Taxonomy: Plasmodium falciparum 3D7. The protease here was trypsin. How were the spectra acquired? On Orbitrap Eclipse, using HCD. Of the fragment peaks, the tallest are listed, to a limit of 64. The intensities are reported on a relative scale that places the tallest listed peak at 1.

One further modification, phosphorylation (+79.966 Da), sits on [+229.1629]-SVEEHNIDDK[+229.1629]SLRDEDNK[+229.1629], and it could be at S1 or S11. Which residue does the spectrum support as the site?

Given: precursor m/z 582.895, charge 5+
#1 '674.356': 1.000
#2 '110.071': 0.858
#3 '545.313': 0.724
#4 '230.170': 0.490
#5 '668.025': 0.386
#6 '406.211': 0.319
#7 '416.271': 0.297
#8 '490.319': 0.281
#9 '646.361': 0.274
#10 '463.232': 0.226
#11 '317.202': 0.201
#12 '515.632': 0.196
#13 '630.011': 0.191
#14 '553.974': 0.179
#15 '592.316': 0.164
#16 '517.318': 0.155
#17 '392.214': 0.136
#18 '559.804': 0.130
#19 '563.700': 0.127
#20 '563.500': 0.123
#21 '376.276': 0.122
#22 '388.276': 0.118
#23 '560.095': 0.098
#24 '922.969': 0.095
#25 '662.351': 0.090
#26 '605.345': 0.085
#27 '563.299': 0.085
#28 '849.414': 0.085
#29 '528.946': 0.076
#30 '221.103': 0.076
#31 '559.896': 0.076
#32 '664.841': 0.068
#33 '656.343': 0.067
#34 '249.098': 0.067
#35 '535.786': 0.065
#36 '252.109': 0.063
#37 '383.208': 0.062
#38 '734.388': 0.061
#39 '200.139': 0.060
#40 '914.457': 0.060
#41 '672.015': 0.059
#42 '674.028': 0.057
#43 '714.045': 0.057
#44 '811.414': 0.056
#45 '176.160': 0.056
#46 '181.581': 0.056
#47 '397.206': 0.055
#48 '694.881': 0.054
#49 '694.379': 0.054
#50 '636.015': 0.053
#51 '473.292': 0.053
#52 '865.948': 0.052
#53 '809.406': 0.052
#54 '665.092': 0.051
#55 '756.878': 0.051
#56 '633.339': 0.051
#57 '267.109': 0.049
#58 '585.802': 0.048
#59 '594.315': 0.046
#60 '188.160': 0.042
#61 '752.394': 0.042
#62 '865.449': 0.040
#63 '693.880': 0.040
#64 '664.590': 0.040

Assigned site S11: [+229.1629]-SVEEHNIDDK[+229.1629]S[+79.9663]LRDEDNK[+229.1629]. It is S11, and not S1, that fits b5++ at 406.211, b3 at 545.313 and b4 at 674.356.

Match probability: 0.99
Explained peaks:
110.071	immonium H
230.170	whole tag
249.098	internal EH-H2O
252.109	internal HN
267.109	internal EH
317.202	b1
376.276	y1
388.276	a2
397.206	b5-H2O++
406.211	b5++
416.271	b2
463.232	b6++
473.292	y2-NH3
490.319	y2
517.318	a3
545.313	b3
559.804	y7++
563.299	prec-H3PO4^5
563.500	prec-H3PO4^5 isotope
563.700	prec-H3PO4^5 2nd isotope
594.315	y8-H3PO4++
605.345	y3
646.361	a4
656.343	b4-H2O
674.356	b4
734.388	y4
811.414	b5
849.414	y5